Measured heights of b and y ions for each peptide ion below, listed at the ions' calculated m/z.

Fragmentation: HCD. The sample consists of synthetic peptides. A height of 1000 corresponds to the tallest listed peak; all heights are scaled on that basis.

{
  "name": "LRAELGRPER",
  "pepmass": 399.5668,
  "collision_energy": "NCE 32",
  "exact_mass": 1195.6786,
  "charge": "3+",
  "msms": [[175.1190, 640, "y1"], [201.1108, 220, "y3++"], [235.6397, 50, "b4++"], [270.1924, 110, "b2"], [279.1613, 20, "y4++"], [304.1616, 80, "y2"], [307.6721, 50, "y5++"], [341.2296, 60, "b3"], [364.2141, 650, "y6++"], [398.7430, 350, "b7++"], [401.2143, 870, "y3"], [428.7354, 130, "y7++"], [447.2694, 40, "b8++"], [464.2540, 1000, "y8++"], [470.2722, 650, "b4"], [511.7907, 230, "b9++"], [583.3562, 90, "b5"], [640.3777, 90, "b6"]]
}

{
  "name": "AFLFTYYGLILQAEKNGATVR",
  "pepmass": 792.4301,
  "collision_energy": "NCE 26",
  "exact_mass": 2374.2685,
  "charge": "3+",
  "msms": [[175.1190, 36, "y1"], [219.1128, 643, "b2"], [332.1969, 405, "b3"], [479.2653, 48, "b4"], [503.2936, 36, "y5"], [537.2885, 36, "y10++"], [580.3130, 36, "b5"], [593.8306, 48, "y11++"], [617.3365, 48, "y6"], [650.3726, 60, "y12++"], [706.9146, 48, "y13++"], [735.4254, 357, "y14++"], [743.3763, 24, "b6"], [745.4315, 36, "y7"], [816.9570, 488, "y15++"], [874.4741, 36, "y8"], [898.4887, 500, "y16++"], [945.5112, 71, "y9"], [949.0125, 1000, "y17++"], [1022.5468, 905, "y18++"], [1073.5698, 71, "y10"], [1079.0887, 452, "y19++"], [1186.6538, 83, "y11"], [1299.7379, 36, "y12"]]
}

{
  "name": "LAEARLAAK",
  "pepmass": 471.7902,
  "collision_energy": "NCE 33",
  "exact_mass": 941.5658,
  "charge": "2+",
  "msms": [[147.1128, 510, "y1"], [185.1284, 370, "b2"], [218.1499, 190, "y2"], [289.1870, 40, "y3"], [314.1711, 50, "b3"], [315.2083, 80, "y6++"], [327.7003, 20, "b6++"], [363.2189, 10, "b7++"], [379.7296, 100, "y7++"], [402.2711, 50, "y4"], [415.2481, 380, "y8++"], [541.3093, 130, "b5"], [558.3722, 60, "y5"], [629.4093, 440, "y6"], [654.3933, 60, "b6"], [725.4304, 260, "b7"], [758.4519, 1000, "y7"], [796.4676, 390, "b8"], [829.4890, 950, "y8"]]
}

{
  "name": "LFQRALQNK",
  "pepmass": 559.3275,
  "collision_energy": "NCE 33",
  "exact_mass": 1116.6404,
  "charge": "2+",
  "msms": [[147.1128, 320, "y1"], [261.1598, 420, "b2"], [308.6819, 20, "b5++"], [389.2183, 70, "b3"], [429.2512, 80, "y7++"], [502.2984, 30, "y4"], [502.7854, 230, "y8++"], [545.3195, 170, "b4"], [573.3355, 50, "y5"], [616.3566, 220, "b5"], [729.4406, 550, "b6"], [857.4992, 1000, "b7"], [971.5421, 300, "b8"], [1004.5636, 140, "y8"]]
}

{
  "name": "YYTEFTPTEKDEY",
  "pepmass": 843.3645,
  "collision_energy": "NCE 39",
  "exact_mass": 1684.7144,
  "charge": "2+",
  "msms": [[182.0812, 340, "y1"], [327.1339, 1000, "b2"], [426.1507, 30, "y3"], [428.1816, 320, "b3"], [441.1980, 50, "y7++"], [554.2457, 730, "y4"], [683.2883, 190, "y5"], [784.3359, 100, "y6"], [881.3887, 370, "y7"], [982.4364, 70, "y8"], [1129.5048, 10, "y9"], [1359.5951, 10, "y11"]]
}

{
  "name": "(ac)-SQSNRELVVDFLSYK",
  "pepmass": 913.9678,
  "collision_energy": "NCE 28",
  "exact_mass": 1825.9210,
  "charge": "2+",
  "msms": [[147.1128, 440, "y1"], [310.1761, 530, "y2"], [397.2082, 690, "y3"], [429.2092, 60, "b7++"], [478.7434, 290, "b8++"], [510.2922, 160, "y4"], [528.2776, 150, "b9++"], [585.7911, 110, "b10++"], [657.3607, 520, "y5"], [772.3876, 300, "y6"], [849.4465, 220, "y14++"], [857.4112, 280, "b7"], [871.4560, 370, "y7"], [956.4796, 600, "b8"], [970.5244, 150, "y8"], [1055.5480, 430, "b9"], [1170.5750, 1000, "b10"], [1317.6433, 200, "b11"], [1430.7274, 300, "b12"], [1517.7594, 260, "b13"], [1680.8228, 70, "b14"]]
}